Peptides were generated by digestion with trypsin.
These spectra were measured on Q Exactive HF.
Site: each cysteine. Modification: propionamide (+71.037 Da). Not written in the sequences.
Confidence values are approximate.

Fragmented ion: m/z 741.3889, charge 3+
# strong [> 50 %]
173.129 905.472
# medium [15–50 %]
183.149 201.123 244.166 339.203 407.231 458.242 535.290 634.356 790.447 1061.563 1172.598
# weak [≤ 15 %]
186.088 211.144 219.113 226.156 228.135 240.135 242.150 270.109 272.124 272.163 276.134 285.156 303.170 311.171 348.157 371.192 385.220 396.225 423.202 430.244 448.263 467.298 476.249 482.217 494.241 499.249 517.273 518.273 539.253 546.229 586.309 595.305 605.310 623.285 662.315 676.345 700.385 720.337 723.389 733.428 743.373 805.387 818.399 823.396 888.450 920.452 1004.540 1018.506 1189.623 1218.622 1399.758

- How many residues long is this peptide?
  21 residues in total.

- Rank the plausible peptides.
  {"SIAGFFAEPIQGVN[+0.9840]GVVQYPK": 0.99}

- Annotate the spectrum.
  905.472 is y8; 173.129 is a2; 1061.563 is y10; 201.123 is b2; 244.166 is y2; 634.356 is y5; 183.149 is internal PI-CO; 790.447 is y7; 339.203 is internal PIQ; 407.231 is y3; 458.242 is b5-H2O; 535.290 is y4; 1172.598 is y11-NH3; 211.144 is internal PI; 605.310 is b6-H2O; 311.171 is b4-H2O; 823.396 is b8; 805.387 is b8-H2O; 676.345 is b7-H2O; 1399.758 is y13; 1189.623 is y11; 700.385 is y13²⁺; 272.124 is internal GVN[+0.9840]; 396.225 is internal PIQG; 1004.540 is y9; 285.156 is internal QGV; 733.428 is y6; 186.088 is internal QG; 228.135 is internal VQ; 276.134 is internal AGF; 272.163 is b3; 219.113 is internal FA; 423.202 is internal AGFF; 348.157 is internal FAE; 1218.622 is b12; 226.156 is y2-H2O; 242.150 is internal IQ; 920.452 is b9; 371.192 is internal VN[+0.9840]GV; 476.249 is b5; 888.450 is y8-NH3

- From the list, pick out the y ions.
  y2, y3, y4, y5, y6, y7, y8, y9, y10, y11 and y13.

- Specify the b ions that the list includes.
  b2, b3, b5, b8, b9 and b12.

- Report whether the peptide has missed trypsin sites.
  None present.